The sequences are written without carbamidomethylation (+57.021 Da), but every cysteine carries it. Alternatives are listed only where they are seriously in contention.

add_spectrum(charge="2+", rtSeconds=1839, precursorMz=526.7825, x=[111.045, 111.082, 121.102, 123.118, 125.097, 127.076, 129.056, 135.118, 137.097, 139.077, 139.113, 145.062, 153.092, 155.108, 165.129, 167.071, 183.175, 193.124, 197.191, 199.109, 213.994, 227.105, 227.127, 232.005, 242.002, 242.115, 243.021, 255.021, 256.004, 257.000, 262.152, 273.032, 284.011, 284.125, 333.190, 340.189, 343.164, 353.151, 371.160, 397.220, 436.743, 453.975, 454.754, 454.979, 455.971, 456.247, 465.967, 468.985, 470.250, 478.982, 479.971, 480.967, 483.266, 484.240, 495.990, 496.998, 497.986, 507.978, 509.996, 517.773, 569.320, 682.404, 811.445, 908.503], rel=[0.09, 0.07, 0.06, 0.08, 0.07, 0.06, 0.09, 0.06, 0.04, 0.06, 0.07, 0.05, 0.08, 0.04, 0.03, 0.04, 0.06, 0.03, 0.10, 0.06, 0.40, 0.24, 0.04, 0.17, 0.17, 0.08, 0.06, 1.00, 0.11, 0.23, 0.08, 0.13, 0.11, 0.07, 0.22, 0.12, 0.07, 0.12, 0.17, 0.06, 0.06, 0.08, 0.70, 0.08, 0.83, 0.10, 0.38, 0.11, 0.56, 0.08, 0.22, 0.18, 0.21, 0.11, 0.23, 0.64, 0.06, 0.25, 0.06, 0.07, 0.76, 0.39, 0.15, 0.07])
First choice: SGPEIVHASR (confident)
Modifications: none
Chemical formula: C44H73N15O15
Calculated mass: 1051.5411 Da
Backbone bonds with an ion: 8 of 9
Observed mass: 1051.550 Da
Residues the ladder does not order: S9-R10
Peaks accounted for:
* 569.320 = y5
* 454.754 = y8 2+
* 470.250 = y4
* 682.404 = y6
* 333.190 = y3
* 483.266 = y9 2+
* 371.160 = b4
* 811.445 = y7
* 353.151 = b4-H2O
* 340.189 = int. PEI
* 484.240 = b5
* 456.247 = a5
* 242.115 = b3
* 262.152 = y2
* 517.773 = parent-H2O 2+
* 284.125 = int. GPE
* 343.164 = a4
* 908.503 = y8
* 397.220 = y7-H2O 2+
* 145.062 = b2

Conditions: This sample is of Homo sapiens origin. The experiment used HCD for fragmentation.